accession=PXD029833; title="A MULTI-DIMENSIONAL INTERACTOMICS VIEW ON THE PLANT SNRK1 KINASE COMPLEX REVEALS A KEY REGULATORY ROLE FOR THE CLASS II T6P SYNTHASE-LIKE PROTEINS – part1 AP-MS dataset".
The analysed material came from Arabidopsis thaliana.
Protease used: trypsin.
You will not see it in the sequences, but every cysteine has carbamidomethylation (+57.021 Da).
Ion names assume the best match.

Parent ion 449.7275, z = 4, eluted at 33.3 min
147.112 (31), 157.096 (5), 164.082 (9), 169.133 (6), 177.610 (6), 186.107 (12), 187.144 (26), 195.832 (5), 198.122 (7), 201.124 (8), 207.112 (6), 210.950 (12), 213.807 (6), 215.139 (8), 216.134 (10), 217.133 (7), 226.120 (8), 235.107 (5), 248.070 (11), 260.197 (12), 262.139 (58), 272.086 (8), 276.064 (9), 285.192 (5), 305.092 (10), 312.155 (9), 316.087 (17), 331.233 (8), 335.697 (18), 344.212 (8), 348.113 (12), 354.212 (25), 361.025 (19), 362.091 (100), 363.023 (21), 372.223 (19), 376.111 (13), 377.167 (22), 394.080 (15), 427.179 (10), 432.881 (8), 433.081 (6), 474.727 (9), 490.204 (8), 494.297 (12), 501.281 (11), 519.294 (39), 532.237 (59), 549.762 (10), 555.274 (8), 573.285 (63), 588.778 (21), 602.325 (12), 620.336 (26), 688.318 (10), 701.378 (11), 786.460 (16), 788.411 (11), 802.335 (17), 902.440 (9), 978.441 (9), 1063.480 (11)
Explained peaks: 147.112 (y1 +K), 262.139 (y2 +D), 377.167 (y3 +D), 573.285 (y5 +PV), 701.378 (y6 +K), 788.411 (y7 +S), 474.727 (y8 2+ +C), 1063.480 (y9 +D), 532.237 (y9 2+), 588.778 (y10 2+ +I), 285.192 (b3 +KGV), 372.223 (b4 +S), 519.294 (b5 +F), 620.336 (b6 +T), 555.274 (y5-H2O), 354.212 (b4-H2O), 177.610 (b4-H2O 2+), 501.281 (b5-H2O), 602.325 (b6-H2O), 157.096 (internal GV), 187.144 (internal TI-CO), 198.122 (internal SK-H2O), 207.112 (internal SF-CO), 215.139 (internal TI), 216.134 (internal SK), 235.107 (internal SF), 248.070 (internal CS), 276.064 (internal DC), 312.155 (internal PVD), 427.179 (internal PVDD)
Candidate: KGVSFTIDCSKPVDDK
Reliability: confident
Next best: none close
Mods: only the fixed ones | Elemental formula: C77H126N20O27S | Matched intensity: 56% | Bond coverage: 12 of 15 | Observed mass: 1794.881 Da | Order not fixed by the main ion series: K1-V3, P12-V13